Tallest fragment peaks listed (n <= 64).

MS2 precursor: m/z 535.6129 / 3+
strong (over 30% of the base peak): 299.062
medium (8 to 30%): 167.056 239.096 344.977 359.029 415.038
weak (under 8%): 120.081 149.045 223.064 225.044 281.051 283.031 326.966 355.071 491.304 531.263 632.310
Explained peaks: -
Best hit: not identified
Measured neutral mass: 1603.817 Da

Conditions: The sample originates from Mus musculus. Islet proteins digested, TMT labeled, sequential TiO2 enrichment of phosphopeptides and formerly sialylated N-linked glycopeptides; LC-MS/MS on Orbitrap Fusion Lumos and Q Exactive HF. Recorded for this sample: strain: C57BL/6J; material: pancreatic islets.